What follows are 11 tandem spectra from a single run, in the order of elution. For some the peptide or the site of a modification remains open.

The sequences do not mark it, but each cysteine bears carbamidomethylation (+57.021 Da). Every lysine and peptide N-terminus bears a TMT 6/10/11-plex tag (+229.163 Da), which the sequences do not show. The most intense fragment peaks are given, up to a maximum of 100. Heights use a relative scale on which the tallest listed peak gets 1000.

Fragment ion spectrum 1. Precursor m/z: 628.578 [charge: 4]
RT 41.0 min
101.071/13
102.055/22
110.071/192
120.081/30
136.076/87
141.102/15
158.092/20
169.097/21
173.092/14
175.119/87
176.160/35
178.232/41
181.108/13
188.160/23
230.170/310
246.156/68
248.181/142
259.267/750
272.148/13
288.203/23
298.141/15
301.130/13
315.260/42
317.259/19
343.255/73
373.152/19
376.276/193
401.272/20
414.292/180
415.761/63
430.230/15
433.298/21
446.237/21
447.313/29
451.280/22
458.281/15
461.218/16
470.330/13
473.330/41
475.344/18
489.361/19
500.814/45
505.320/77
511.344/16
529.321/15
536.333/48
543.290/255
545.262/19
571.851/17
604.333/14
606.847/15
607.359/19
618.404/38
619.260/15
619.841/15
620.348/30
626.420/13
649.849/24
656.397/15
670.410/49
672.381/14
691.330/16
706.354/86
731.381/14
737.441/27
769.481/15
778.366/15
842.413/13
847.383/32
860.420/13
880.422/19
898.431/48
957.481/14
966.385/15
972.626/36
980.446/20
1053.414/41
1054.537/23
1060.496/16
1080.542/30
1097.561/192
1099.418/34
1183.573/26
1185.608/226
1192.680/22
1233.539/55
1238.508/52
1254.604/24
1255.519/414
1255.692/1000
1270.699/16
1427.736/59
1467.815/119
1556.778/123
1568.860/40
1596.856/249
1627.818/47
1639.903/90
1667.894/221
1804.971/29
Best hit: IAPPEEEKN(deam)EAHYPAEAR isolated at M+1 (0.85)
Modifications: deamidation on N9
Protein: Uncharacterized protein YhcC (yhcC, P54587)
Assignments:
- y1, 175.119
- y2, 246.156
- y4, 446.237
- y5, 543.290
- y5^2+, 272.148
- y6, 706.354
- b1, 343.255
- b2, 414.292
- b3, 511.344
- b5, 737.441
- b9, 1467.815
- b10, 1596.856
- b11, 1667.894
- y1-NH3, 158.092
- a1, 315.260
- a10, 1568.860
- a11, 1639.903
- int(PAE), 298.141
- int(EEKN(deam)), 731.381
- int(PEEEKN(deam)), 957.481
- imm E, 102.055
- imm H, 110.071
- imm Y, 136.076
- whole tag, 230.170

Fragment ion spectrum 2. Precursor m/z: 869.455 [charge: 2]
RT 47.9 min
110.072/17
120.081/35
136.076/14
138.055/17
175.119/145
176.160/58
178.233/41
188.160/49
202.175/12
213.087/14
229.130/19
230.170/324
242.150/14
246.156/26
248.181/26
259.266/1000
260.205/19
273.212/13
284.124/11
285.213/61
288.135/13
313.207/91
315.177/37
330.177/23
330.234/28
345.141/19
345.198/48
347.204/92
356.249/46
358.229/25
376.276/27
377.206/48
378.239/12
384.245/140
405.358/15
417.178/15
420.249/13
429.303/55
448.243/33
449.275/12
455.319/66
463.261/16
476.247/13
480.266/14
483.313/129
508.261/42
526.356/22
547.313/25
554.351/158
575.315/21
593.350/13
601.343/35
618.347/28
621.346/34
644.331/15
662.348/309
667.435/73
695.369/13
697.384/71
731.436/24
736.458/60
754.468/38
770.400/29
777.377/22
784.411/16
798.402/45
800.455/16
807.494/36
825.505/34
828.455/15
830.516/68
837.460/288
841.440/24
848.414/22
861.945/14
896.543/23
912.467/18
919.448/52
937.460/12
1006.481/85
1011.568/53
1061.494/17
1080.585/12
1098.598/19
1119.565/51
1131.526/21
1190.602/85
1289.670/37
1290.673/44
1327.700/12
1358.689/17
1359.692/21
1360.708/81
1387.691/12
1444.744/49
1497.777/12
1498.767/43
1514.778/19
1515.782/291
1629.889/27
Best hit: M(ox)AVALSAADSVETAR isolated at M+1 (0.99)
Modifications: oxidation on M1
Protein: Formate-dependent phosphoribosylglycinamide formyltransferase (purT, P39771)
Assignments:
- y1, 175.119
- y2, 246.156
- y3, 347.204
- y4, 476.247
- y5, 575.315
- y6, 662.348
- y7, 777.377
- y8, 848.414
- y9, 919.448
- y10, 1006.481
- y11, 1119.565
- y12, 1190.602
- y13, 1289.670
- y14, 1360.708
- b1, 377.206
- b2, 448.243
- b3, 547.313
- b4, 618.347
- b5, 731.436
- y2-NH3, 229.130
- y3-NH3, 330.177
- y6-H2O, 644.331
- b2-CH4SO, 384.245
- b3-CH4SO, 483.313
- b4-CH4SO, 554.351
- b5-CH4SO, 667.435
- b6-CH4SO, 754.468
- b6-H2O, 800.455
- b7-CH4SO, 825.505
- b8-CH4SO, 896.543
- b9-CH4SO, 1011.568
- b10-CH4SO, 1098.598
- a2, 420.249
- int(AVA), 242.150
- int(SAAD), 345.141
- whole tag, 230.170
- y13 M+1, 1290.673

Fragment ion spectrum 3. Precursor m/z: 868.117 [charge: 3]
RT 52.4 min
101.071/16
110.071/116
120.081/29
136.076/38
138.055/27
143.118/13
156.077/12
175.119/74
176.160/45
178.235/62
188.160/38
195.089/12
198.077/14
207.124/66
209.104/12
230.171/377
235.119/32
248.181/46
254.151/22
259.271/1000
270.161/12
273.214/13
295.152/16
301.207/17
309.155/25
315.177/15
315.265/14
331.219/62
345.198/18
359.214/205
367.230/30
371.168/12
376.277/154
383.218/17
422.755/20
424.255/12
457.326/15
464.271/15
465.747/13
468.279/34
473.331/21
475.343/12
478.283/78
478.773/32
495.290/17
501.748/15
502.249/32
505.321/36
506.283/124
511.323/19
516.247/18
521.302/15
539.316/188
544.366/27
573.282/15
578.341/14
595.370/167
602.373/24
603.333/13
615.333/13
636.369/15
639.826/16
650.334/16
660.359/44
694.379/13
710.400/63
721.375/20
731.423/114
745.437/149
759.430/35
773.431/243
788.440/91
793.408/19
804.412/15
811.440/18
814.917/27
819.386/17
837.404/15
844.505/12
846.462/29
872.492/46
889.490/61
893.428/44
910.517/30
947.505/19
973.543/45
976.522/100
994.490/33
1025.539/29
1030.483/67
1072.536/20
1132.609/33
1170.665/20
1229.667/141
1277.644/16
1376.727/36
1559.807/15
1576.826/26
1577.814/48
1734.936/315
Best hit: HTAPHVTLM(ox)DEVDVTN(deam)LVAHR isolated at M+1 (0.90)
Modifications: oxidation on M9 and deamidation on N16
Protein: Dihydrolipoyllysine-residue acetyltransferase component of pyruvate dehydrogenase complex (pdhC, P21883)
Assignments:
- y1, 175.119
- y3, 383.218
- y5, 595.370
- y6, 710.400
- y7, 811.440
- y8, 910.517
- y9, 1025.539
- y14^2+, 814.917
- b1, 367.230
- b2, 468.279
- b3, 539.316
- b3^2+, 270.161
- b4, 636.369
- b5, 773.431
- b6, 872.492
- b7, 973.543
- b12, 1576.826
- y2-NH3, 295.152
- y4-H2O, 464.271
- y5-NH3, 578.341
- b3-H2O, 521.302
- b13-H2O^2+, 837.404
- a3, 511.323
- a5, 745.437
- a6, 844.505
- imm H, 110.071
- whole tag, 230.171

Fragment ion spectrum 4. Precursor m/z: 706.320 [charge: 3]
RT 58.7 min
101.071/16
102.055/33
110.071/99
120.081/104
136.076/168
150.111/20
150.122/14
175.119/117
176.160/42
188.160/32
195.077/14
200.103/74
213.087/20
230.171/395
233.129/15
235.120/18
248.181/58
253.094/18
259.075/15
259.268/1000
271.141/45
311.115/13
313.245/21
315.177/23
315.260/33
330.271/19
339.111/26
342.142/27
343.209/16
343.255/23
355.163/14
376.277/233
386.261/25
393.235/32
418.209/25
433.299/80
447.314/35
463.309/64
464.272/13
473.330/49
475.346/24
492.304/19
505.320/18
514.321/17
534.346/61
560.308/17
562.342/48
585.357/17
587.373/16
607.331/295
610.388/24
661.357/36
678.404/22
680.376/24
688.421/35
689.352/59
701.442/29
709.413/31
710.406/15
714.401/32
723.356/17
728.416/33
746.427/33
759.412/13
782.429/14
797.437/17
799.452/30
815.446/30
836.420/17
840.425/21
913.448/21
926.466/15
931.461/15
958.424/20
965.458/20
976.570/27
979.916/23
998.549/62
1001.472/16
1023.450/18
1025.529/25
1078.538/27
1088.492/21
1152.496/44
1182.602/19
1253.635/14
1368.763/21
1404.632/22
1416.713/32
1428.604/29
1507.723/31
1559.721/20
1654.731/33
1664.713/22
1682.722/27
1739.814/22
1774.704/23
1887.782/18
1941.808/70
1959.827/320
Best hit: LCGEFEEQSTYSPYR and a sodium ion in place of a proton (+21.982 Da), position not fixed by the fragments (0.20); or ICGEFEEQSTYSPYR + a sodium ion in place of a proton (+21.982 Da) (site open) (0.20)
The I/L forms fit the peaks equally well.
Assignments (top candidate):
- y1, 175.119
- y8, 1001.472
- y9, 1152.496
- y11, 1428.604
- y14, 1774.704
- b1, 343.255
- b3, 560.308
- b4, 689.352
- b5, 836.420
- b6, 965.458
- b12, 1682.722
- y3-NH3, 418.209
- b12-H2O, 1664.713
- a1, 315.260
- a4, 661.357
- a12, 1654.731
- imm Q, 101.071
- imm E, 102.055
- imm F, 120.081
- imm Y, 136.076
- whole tag, 230.171

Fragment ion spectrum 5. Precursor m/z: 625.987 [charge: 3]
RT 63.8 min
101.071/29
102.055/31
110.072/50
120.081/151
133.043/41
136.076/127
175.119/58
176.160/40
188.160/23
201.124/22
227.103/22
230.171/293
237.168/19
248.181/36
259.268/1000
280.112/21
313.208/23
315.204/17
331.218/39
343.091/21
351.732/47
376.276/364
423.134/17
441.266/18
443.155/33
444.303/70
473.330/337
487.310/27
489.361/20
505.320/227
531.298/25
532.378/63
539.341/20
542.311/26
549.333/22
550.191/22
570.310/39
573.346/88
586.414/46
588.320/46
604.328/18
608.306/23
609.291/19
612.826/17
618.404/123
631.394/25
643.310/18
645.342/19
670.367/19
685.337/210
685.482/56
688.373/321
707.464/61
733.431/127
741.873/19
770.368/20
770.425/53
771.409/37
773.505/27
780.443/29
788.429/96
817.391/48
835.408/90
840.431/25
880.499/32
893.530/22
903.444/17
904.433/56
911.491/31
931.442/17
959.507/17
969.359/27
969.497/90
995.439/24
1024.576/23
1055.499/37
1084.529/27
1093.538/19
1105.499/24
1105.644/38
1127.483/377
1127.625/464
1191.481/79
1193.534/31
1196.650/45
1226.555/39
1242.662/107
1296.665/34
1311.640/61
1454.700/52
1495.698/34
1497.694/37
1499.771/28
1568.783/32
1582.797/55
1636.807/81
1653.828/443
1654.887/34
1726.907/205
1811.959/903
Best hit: TLEDM(ox)CFDIEK isolated at M+1 (0.90)
Modifications: oxidation on M5
Protein: Transcriptional repressor NrdR (nrdR, Q45549)
Assignments:
- y1, 376.276
- y2, 505.320
- y3, 618.404
- y4, 733.431
- y5, 880.499
- b1, 331.218
- b2, 444.303
- b3, 573.346
- b4, 688.373
- b5, 835.408
- b6, 995.439
- y2-H2O, 487.310
- b4-H2O, 670.367
- b5-CH4SO, 771.409
- b5-H2O, 817.391
- b6-CH4SO, 931.442
- b8-CH4SO, 1193.534
- imm E, 102.055
- imm F, 120.081
- imm C(cam), 133.043
- whole tag, 230.171

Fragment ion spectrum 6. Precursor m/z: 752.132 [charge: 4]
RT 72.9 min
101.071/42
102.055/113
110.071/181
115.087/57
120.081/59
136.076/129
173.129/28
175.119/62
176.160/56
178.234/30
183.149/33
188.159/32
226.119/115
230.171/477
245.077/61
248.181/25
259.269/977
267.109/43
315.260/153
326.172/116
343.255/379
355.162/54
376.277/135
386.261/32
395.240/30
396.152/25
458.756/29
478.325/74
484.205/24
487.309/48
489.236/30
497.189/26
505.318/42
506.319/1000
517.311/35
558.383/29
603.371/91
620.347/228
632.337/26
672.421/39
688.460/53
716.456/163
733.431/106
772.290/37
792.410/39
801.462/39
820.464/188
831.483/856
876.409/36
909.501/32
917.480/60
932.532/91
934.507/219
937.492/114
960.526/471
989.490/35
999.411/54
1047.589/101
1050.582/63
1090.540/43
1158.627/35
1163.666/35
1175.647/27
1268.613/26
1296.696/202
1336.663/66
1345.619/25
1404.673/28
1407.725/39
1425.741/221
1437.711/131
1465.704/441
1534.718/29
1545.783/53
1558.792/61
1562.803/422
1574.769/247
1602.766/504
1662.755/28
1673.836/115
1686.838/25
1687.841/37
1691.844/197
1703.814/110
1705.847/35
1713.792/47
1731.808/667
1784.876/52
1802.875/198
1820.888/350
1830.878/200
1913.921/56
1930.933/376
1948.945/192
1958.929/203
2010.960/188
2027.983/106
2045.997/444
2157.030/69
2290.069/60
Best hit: IYPLDEPQEEHEVQLNSLKED, carrying a sodium ion in place of a proton (+21.982 Da) at an undetermined site (0.90)
Protein: Small, acid-soluble spore protein H (sspH, O31552)
Assignments:
- y3, 620.347
- y4, 733.431
- y5, 820.464
- y6, 934.507
- y7, 1047.589
- y8, 1175.647
- y10, 1425.741
- y11, 1562.803
- y12, 1691.844
- y13, 1820.888
- y14, 1948.945
- y15, 2045.997
- y17, 2290.069
- b1, 343.255
- b2, 506.319
- b3, 603.371
- b4, 716.456
- b5, 831.483
- b6, 960.526
- b12, 1731.808
- b13, 1830.878
- b14, 1958.929
- y2-H2O, 245.077
- y6-NH3, 917.480
- y6-H2O^2+, 458.756
- y8-NH3, 1158.627
- y10-H2O, 1407.725
- y11-NH3, 1545.783
- y12-H2O, 1673.836
- y13-H2O, 1802.875
- y14-H2O, 1930.933
- y15-H2O, 2027.983
- y16-H2O, 2157.030
- b12-H2O, 1713.792
- a1, 315.260
- a2, 478.325
- a4, 688.460
- a6, 932.532
- a12, 1703.814
- int(PQ), 226.119
- int(EH), 267.109
- int(PLD), 326.172
- int(EPQ), 355.162
- int(EEH), 396.152
- int(EPQE), 484.205
- int(KE), 487.309
- int(YPLD), 489.236
- int(SLK), 558.383
- int(NSLK), 672.421
- int(PQEEHE(na)), 772.290
- imm Q, 101.071
- imm E, 102.055
- imm H, 110.071
- imm Y, 136.076
- whole tag, 230.171

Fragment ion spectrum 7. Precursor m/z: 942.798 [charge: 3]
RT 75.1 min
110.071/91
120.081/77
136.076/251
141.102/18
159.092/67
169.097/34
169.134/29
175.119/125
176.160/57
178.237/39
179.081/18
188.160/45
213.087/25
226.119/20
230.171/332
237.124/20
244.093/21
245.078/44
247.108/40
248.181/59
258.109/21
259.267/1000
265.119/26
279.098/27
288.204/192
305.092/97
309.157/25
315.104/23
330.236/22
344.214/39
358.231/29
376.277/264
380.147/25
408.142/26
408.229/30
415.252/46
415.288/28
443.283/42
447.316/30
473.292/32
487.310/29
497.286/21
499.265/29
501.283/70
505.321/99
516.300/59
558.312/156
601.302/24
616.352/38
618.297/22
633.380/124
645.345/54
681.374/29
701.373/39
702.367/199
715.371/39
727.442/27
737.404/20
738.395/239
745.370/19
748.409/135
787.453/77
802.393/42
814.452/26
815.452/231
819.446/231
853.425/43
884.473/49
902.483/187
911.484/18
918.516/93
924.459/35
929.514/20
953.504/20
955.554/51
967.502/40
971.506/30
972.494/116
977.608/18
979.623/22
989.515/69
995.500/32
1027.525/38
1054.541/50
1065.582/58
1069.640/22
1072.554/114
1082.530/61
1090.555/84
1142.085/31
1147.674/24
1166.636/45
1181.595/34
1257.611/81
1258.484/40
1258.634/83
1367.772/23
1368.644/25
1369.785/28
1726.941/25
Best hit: NVN(deam)SGLSSTYDEYTFVADQEK (0.99)
Modifications: deamidation on N3
Protein: Swarming motility protein SwrC (swrC, O31501)
Assignments:
- y1, 376.277
- y2, 505.321
- y3, 633.380
- y4, 748.409
- y5, 819.446
- y6, 918.516
- y7, 1065.582
- y8, 1166.636
- b1, 344.214
- b2, 443.283
- b3, 558.312
- b4, 645.345
- b5, 702.367
- b6, 815.452
- b7, 902.483
- b8, 989.515
- b9, 1090.555
- b11, 1368.644
- y2-H2O, 487.310
- y3-NH3, 616.352
- y17-H2O^2+, 1082.530
- b7-H2O, 884.473
- b8-H2O, 971.506
- b8-NH3, 972.494
- b9-H2O, 1072.554
- a2, 415.288
- a6, 787.453
- int(TY-CO), 237.124
- int(DQ), 244.093
- int(DE), 245.078
- int(TY-H2O), 247.108
- int(QE), 258.109
- int(TY), 265.119
- int(YD), 279.098
- int(TYD), 380.147
- int(YDE), 408.142
- imm F, 120.081
- imm Y, 136.076
- whole tag, 230.171

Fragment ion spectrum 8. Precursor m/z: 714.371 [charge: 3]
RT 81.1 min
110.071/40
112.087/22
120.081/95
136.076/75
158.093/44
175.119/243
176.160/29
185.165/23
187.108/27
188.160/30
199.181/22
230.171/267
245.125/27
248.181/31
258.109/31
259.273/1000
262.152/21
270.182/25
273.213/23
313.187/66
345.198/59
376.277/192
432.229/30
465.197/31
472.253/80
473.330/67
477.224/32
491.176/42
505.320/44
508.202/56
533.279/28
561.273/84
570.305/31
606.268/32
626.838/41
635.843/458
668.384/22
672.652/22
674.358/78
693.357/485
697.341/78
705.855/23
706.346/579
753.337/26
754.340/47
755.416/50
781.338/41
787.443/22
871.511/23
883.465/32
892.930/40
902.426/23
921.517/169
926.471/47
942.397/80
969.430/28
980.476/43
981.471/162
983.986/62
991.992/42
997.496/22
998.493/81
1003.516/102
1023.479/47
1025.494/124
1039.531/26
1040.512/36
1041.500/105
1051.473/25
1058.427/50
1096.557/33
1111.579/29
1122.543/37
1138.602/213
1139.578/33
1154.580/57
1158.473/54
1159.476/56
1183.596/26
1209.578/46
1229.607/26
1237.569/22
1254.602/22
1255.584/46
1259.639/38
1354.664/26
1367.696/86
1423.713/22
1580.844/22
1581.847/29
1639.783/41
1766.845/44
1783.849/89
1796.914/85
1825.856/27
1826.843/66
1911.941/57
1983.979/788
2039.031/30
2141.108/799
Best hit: no confident match

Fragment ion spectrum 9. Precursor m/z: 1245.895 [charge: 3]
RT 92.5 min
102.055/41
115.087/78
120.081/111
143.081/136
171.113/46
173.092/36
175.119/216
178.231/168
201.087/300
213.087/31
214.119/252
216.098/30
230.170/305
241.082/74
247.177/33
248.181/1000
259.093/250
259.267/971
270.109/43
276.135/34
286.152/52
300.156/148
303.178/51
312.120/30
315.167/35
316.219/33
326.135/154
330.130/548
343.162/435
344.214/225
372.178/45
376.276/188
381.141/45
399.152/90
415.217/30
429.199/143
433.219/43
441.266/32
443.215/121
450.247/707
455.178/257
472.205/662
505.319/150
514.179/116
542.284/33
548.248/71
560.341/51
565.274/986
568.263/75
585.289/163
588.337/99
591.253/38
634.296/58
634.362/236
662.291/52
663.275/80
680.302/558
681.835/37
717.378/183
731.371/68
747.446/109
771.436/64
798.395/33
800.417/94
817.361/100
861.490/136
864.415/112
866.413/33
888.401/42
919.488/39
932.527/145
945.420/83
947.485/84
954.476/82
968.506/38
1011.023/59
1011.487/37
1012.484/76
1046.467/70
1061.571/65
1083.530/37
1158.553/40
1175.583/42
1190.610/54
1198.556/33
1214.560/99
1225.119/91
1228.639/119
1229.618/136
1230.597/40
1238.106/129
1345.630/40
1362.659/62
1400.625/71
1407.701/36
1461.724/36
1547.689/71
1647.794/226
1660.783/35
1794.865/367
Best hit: NPFEM(ox)FFGGSQ(deam)PNGEDEAESQEEANIEEK isolated at M+1 (0.30); or NPFEM(ox)FFGGSQPNGEDEAESQ(deam)EEANIEEK isolated at M+1 (0.25); or NPFEM(ox)FFGGSQ(deam)PN(deam)GEDEAESQEEANIEEK (0.15); or NPFEM(ox)FFGGSQPN(deam)GEDEAESQ(deam)EEANIEEK (0.15)
Protein: ATP-dependent protease ATPase subunit ClpY (clpY, P39778)
Assignments (top candidate):
- y1, 376.276
- y2, 505.319
- y3, 634.362
- y4, 747.446
- y5, 861.490
- y6, 932.527
- y7, 1061.571
- y8, 1190.610
- b1, 344.214
- b2, 441.266
- b3, 588.337
- b4, 717.378
- b5, 864.415
- b6, 1011.487
- b7, 1158.553
- b5-CH4SO, 800.417
- b6-CH4SO, 947.485
- b8-NH3, 1198.556
- a1, 316.219
- a3, 560.341
- imm E, 102.055
- imm F, 120.081
- whole tag, 230.170
- b6 M+1, 1012.484

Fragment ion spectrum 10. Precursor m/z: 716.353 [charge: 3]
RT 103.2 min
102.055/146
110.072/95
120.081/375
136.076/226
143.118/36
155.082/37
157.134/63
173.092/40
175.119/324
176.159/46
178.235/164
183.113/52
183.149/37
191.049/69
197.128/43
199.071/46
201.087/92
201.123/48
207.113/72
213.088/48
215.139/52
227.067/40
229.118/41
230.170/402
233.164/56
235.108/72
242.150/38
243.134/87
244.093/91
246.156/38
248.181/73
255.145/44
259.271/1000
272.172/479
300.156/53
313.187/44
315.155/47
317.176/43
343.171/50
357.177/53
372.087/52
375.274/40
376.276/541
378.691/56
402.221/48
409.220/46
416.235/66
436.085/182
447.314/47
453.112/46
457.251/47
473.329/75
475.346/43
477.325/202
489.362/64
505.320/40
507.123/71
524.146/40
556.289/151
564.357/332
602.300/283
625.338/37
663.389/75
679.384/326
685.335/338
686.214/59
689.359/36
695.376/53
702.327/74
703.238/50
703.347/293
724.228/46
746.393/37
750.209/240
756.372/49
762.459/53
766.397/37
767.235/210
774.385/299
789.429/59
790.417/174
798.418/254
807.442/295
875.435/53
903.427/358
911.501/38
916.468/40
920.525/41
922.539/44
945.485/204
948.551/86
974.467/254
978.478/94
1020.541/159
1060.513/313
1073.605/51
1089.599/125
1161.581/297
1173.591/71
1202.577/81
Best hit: ADADTAEAIDFLEFYAR (0.99)
Modifications: only the fixed ones
Protein: 1-pyrroline-5-carboxylate dehydrogenase (rocA, P39634)
Assignments:
- y1, 175.119
- y2, 246.156
- y3, 409.220
- y4, 556.289
- y5, 685.335
- y5^2+, 343.171
- y6, 798.418
- y7, 945.485
- y8, 1060.513
- y9, 1173.591
- b2, 416.235
- b4, 602.300
- b5, 703.347
- b6, 774.385
- b7, 903.427
- b8, 974.467
- b10, 1202.577
- b6-H2O, 756.372
- a6, 746.393
- a7, 875.435
- int(AID), 300.156
- imm E, 102.055
- imm F, 120.081
- imm Y, 136.076
- whole tag, 230.170

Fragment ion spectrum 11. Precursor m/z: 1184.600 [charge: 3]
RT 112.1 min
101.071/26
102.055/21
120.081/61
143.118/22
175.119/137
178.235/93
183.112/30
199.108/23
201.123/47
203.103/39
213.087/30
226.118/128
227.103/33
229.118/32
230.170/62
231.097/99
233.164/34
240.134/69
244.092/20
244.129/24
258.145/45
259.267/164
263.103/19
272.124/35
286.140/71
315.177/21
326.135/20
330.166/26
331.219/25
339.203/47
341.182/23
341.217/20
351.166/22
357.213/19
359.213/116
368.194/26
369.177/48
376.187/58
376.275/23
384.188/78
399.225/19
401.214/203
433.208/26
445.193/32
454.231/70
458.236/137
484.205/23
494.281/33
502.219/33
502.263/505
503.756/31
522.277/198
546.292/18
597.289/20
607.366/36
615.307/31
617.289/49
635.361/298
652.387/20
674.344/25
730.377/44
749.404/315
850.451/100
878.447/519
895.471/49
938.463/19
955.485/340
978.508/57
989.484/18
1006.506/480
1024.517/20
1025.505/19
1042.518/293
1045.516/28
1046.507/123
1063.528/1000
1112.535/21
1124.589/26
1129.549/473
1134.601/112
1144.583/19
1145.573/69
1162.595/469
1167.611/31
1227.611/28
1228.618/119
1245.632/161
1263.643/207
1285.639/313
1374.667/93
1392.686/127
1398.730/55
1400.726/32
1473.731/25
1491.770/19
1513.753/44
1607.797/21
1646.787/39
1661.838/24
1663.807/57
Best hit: EYLNEQGVTEVDGILFDLGVSSPQLDTPER isolated at M+2 (0.99)
Modifications: only the fixed ones
Protein: Ribosomal RNA small subunit methyltransferase H (rsmH, Q07876)
Assignments:
- y1, 175.119
- y3, 401.214
- y4, 502.263
- y5, 617.289
- y6, 730.377
- y8, 955.485
- y9, 1042.518
- y10, 1129.549
- y11, 1228.618
- y12, 1285.639
- y13, 1398.730
- y14, 1513.753
- b1, 359.213
- b2, 522.277
- b3, 635.361
- b4, 749.404
- b5, 878.447
- b6, 1006.506
- b7, 1063.528
- b8, 1162.595
- b9, 1263.643
- b10, 1392.686
- b13, 1663.807
- y3-NH3, 384.188
- y8-NH3, 938.463
- y9-H2O, 1024.517
- b6-NH3, 989.484
- b7-H2O, 1045.516
- b7-NH3, 1046.507
- b8-H2O, 1144.583
- b8-NH3, 1145.573
- b9-H2O, 1245.632
- b10-H2O, 1374.667
- b11-H2O, 1473.731
- b13-NH3, 1646.787
- a1, 331.219
- a2, 494.281
- a3, 607.366
- a5, 850.451
- a6, 978.508
- a8, 1134.601
- int(VT-H2O), 183.112
- int(TP), 199.108
- int(VT), 201.123
- int(TE-CO), 203.103
- int(TE-H2O), 213.087
- int(PQ), 226.118
- int(PE), 227.103
- int(EV), 229.118
- int(TE), 231.097
- int(GVT-H2O), 240.134
- int(NE), 244.092
- int(GVS), 244.129
- int(GVT), 258.145
- int(FD), 263.103
- int(VDG), 272.124
- int(DGI), 286.140
- int(VTE), 330.166
- int(PQL), 339.203
- int(LGVS), 357.213
- int(LFD), 376.187
- int(DGIL), 399.225
- int(FDLG), 433.208
- int(TEVD), 445.193
- int(PQLD), 454.231
- imm Q, 101.071
- imm E, 102.055
- imm F, 120.081
- whole tag, 230.170

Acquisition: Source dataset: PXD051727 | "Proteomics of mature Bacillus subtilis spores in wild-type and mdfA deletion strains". The sample was sourced from Bacillus subtilis PY79. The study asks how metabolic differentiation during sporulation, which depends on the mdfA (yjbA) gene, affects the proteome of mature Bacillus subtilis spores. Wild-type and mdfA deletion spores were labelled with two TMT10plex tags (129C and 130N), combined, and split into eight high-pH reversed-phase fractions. The sample: strain: PY79; material: mature spores; extract: high pH reversed-phase peptide fraction; fraction: 2. Protease for the digest: trypsin. Mass spectrometer used: Orbitrap Fusion.